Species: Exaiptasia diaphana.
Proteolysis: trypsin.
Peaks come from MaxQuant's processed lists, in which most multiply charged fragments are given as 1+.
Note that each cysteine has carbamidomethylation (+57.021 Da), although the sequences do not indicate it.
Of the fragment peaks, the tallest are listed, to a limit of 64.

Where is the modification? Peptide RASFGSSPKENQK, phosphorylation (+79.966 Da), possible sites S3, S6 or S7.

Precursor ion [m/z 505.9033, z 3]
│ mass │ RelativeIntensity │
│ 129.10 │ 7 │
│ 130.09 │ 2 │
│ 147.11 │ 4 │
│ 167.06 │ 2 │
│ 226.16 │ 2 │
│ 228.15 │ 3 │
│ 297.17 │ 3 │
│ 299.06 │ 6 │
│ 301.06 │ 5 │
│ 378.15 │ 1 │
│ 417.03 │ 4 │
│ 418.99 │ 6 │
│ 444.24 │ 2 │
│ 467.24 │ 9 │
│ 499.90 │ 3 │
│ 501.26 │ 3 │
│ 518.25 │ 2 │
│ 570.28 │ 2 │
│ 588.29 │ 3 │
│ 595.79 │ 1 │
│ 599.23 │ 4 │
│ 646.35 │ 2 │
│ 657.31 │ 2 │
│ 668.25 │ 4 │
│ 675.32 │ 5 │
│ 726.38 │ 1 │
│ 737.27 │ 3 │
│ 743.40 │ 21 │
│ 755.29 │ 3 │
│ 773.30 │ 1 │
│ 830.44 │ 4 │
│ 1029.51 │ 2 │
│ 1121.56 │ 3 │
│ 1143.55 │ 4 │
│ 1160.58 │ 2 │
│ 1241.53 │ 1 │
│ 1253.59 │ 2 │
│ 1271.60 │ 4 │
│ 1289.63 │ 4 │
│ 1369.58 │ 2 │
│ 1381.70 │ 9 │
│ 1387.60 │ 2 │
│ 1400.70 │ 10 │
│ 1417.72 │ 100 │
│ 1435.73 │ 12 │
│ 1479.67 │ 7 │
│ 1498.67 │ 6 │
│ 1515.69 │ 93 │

It is S3, and not S6, that fits b(5) at 599.23 and y(10) at 1121.56. The ions b(5) at 599.23, y(7) at 830.44 and y(10) at 1121.56 fit S3 and not S7. The modification is on S3: RAS(+79.97)FGSSPKENQK.

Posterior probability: 0.99
Peak annotations: 129.10 (y(1)-H2O); 130.09 (y(1)-NH3); 147.11 (y(1)); 228.15 (b(2)); 297.17 (b(3)-H3PO4); 378.15 (b(7)-H2O++); 444.24 (b(4)-H3PO4); 499.90 (precursor-H2O+++); 501.26 (b(5)-H3PO4); 518.25 (y(4)); 588.29 (b(6)-H3PO4); 595.79 (y(11)-H3PO4++); 599.23 (b(5)); 646.35 (y(5)); 668.25 (b(6)-H2O); 675.32 (b(7)-H3PO4); 726.38 (y(6)-NH3); 743.40 (y(6)); 755.29 (b(7)-H2O); 773.30 (b(7)); 830.44 (y(7)); 1029.51 (b(10)-H3PO4); 1121.56 (y(10)); 1143.55 (b(11)-H3PO4); 1241.53 (b(11)); 1271.60 (b(12)-H3PO4); 1369.58 (b(12)); 1515.69 (precursor)